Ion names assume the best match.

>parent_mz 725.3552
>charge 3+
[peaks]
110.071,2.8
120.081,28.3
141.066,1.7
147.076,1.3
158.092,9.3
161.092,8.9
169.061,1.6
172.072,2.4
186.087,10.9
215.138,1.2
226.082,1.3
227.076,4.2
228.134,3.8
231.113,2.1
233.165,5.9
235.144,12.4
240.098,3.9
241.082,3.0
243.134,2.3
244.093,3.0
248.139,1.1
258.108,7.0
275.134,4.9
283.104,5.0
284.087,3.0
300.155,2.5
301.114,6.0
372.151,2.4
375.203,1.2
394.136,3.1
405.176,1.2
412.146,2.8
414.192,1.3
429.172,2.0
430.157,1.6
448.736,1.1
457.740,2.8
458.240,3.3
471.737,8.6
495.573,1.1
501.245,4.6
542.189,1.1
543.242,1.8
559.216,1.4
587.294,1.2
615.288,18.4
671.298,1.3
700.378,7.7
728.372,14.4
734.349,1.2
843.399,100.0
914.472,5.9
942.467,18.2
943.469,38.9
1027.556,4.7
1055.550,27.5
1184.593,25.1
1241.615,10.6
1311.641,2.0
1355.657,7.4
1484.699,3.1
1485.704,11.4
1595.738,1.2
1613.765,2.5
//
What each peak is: 1485.70 (y13), 843.40 (b7), 942.47 (b8), 1055.55 (b9), 158.09 (y1-NH3), 914.47 (a8), 1027.56 (a9), 405.18 (internal YSPG)
Rank 1: [+42.0106]-WPLYSPGVLPSC[+57.0215]RM[+15.9949]AEPR
Assignment confidence: 60%
Other candidates: something else, probability 40%
Neutral mass: 2173.044 Da

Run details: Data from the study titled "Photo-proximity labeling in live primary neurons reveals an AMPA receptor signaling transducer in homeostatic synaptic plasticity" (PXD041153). In terms of species, the sample is from Rattus norvegicus. Photo-proximity labeling with antibody-conjugated flavin photocatalysts was used in live primary rat neurons to biotinylate and recover proteins near the GluA1 subunit of AMPA receptors. Enriched proteins were quantified by TMT multiplexed proteomics to find interactors, leading to a calcium sensor involved in homeostatic plasticity. Sample conditions: material: primary neurons. The protease here was trypsin. Acquired on Orbitrap Exploris 480. The software merged each recognised isotope cluster into one peak at charge 1.